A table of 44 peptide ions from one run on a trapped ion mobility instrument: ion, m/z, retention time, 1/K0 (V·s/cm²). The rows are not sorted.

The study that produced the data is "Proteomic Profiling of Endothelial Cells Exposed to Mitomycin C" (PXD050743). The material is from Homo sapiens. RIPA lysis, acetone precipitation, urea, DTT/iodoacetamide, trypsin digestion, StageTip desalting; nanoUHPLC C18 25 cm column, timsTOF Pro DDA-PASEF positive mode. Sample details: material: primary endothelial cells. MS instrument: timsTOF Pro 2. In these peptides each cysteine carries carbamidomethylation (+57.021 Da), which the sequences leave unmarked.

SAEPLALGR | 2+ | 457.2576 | 20.3 min | 0.772
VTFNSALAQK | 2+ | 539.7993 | 20.8 min | 0.877
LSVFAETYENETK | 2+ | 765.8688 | 31.0 min | 1.018
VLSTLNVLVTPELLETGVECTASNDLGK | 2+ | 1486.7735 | 61.6 min | 1.453
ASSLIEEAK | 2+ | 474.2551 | 14.7 min | 0.822
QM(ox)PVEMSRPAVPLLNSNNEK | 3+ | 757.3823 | 34.1 min | 0.929
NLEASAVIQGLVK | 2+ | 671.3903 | 48.7 min | 1.036
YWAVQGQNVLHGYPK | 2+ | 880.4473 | 32.1 min | 1.169
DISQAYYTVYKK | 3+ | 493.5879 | 24.1 min | 0.785
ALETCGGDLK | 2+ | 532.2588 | 12.1 min | 0.875
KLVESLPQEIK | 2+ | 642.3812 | 23.8 min | 0.988
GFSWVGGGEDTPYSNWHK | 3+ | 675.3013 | 38.7 min | 0.893
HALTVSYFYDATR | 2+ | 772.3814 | 34.6 min | 1.047
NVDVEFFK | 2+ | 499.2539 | 36.4 min | 0.855
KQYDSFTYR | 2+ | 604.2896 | 13.5 min | 0.921
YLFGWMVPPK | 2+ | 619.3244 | 56.3 min | 0.917
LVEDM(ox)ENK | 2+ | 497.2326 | 6.8 min | 0.836
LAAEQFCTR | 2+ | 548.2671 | 16.0 min | 0.873
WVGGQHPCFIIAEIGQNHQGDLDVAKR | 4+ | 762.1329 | 42.3 min | 0.978
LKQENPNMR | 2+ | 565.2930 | 6.8 min | 0.928
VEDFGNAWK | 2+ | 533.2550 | 24.1 min | 0.855
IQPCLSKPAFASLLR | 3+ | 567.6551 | 45.4 min | 0.799
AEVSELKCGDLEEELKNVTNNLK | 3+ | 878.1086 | 49.2 min | 1.101
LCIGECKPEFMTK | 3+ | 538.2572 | 28.5 min | 0.856
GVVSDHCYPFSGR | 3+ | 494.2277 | 20.3 min | 0.820
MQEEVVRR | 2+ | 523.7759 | 8.0 min | 0.871
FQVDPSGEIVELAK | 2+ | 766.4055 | 45.4 min | 1.074
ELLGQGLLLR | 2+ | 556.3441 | 48.6 min | 0.912
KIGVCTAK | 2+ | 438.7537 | 7.2 min | 0.798
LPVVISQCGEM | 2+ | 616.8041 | 40.2 min | 0.903
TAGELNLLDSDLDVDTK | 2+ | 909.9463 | 47.6 min | 1.131
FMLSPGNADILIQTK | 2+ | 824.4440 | 51.8 min | 1.080
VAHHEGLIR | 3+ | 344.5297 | 7.6 min | 0.730
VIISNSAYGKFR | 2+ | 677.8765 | 38.1 min | 0.977
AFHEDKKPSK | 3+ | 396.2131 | 4.2 min | 0.698
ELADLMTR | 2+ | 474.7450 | 26.1 min | 0.822
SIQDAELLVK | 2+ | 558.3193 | 30.8 min | 0.894
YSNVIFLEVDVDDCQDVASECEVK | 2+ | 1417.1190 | 53.2 min | 1.368
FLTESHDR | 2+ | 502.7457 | 8.8 min | 0.867
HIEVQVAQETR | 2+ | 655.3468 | 13.3 min | 0.949
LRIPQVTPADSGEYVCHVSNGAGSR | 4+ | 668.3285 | 31.9 min | 0.916
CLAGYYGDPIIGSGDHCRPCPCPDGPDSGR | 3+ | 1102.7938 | 30.2 min | 1.087
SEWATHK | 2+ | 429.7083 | 6.5 min | 0.767
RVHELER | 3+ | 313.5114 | 5.7 min | 0.696